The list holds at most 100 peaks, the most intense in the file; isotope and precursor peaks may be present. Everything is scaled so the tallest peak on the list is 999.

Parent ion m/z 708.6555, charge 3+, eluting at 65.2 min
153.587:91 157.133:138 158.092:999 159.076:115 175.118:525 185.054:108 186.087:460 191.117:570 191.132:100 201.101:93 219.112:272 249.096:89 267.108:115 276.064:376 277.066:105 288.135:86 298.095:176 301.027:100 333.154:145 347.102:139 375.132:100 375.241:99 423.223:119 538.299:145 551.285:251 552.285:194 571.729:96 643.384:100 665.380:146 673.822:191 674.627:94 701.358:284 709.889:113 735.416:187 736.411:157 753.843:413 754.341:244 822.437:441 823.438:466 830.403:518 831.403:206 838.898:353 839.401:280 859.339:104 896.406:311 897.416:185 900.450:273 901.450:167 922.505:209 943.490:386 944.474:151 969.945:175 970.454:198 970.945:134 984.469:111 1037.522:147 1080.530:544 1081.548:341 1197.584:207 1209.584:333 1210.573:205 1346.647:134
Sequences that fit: {"NAFDGIC(cam)HEHLEYYSLR": "confident, 99%"}
Modified residues: carbamidomethylation on C7 | Elemental formula: C94H134N26O29S | Calculated mass: 2122.9531 Da | Error: -4.0 ppm | Share of listed intensity explained: 57% | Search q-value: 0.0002 | Protein: C-methyltransferase (NITMOv2_3502, A0A0K2GGB2) | Organism: Nitrospira moscoviensis | Measured neutral mass: 2122.945 Da | Order not shown by the fragments: N1-A2, G5-I6, S15-L16
Peak identities:
a2: 158.092
y1: 175.118
b2: 186.087
internal-AF-CO: 191.117
internal-AF: 219.112
internal-HE-H2O: 249.096
internal-HE: 267.108
internal-C(cam)H: 298.095
b3: 333.154
y3: 375.241
y4: 538.299
y10^2+: 673.822
y5: 701.358
y11^2+: 753.843
y11^2+ isotope: 754.341
y6: 830.403
y6 isotope: 831.403
y13^2+: 838.898
y13^2+ isotope: 839.401
y14^2+: 896.406
y7: 943.490
y15^2+: 969.945
y15^2+ isotope: 970.454
y8: 1080.530
y9: 1209.584
y10: 1346.647

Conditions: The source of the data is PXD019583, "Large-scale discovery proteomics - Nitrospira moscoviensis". The specimen is from Nitrospira moscoviensis. Sample conditions: run type: fraction series; strain: M-1; genome: NZ_CP011801.1; material: cells; medium: NOB mineral salts medium with nitrite; setting: membrane bioreactor, steady state; extract: soluble protein fraction, high pH reversed-phase fractionated; fraction: high pH fraction 5. The peptides come from proteins digested with trypsin. Source instrument: Q Exactive.